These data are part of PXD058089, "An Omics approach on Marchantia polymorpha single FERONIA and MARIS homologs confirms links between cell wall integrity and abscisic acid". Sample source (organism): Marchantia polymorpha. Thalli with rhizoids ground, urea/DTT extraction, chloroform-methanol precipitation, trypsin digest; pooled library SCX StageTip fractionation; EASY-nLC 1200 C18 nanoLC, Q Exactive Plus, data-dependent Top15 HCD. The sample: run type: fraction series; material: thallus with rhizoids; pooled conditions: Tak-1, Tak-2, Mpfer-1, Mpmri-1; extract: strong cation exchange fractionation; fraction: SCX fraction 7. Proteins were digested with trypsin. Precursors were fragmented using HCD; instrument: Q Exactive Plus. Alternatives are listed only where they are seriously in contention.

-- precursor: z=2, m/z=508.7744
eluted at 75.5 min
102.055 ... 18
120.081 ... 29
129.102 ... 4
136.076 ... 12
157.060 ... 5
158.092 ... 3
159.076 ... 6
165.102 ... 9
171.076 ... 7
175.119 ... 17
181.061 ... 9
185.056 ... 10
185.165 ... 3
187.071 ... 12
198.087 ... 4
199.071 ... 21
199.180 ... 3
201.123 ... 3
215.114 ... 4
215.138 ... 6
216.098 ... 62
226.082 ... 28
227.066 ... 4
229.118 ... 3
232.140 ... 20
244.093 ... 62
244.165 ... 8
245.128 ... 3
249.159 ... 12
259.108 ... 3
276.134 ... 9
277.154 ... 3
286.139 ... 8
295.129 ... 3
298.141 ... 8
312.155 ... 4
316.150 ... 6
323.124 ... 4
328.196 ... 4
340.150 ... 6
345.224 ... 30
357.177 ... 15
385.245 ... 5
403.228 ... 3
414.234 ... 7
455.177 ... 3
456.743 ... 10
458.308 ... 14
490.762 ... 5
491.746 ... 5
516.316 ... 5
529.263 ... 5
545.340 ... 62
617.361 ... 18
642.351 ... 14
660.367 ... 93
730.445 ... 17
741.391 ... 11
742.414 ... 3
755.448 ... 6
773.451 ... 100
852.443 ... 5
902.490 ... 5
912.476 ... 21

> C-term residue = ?
Arginine, written R.

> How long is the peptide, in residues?
9 residues.

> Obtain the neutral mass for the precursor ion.
First m/z − 1.00728, then × 2: 1015.534 Da.

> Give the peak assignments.
175.119: y1
232.140: y2
345.224: y3
458.308: y4
545.340: y5
660.367: y6
773.451: y7
902.490: y8
244.093: b2
357.177: b3
158.092: y1-NH3
215.114: y2-NH3
328.196: y3-NH3
642.351: y6-H2O
226.082: b2-H2O
227.066: b2-NH3
340.150: b3-NH3
455.177: b4-NH3
216.098: a2
201.123: int SI
229.118: int LD
298.141: int LDS-H2O
316.150: int LDS
102.055: imm E

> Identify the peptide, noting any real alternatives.
1. NELDSILGR	99%

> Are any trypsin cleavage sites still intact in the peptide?
Missed cleavages: none.

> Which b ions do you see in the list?
b2 and b3.

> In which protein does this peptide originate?
trans-cinnamate 4-monooxygenase (AXG93_4278s1090, A0A176W1Z6), residues 516 to 524; it is shared, with other genes numbering 1.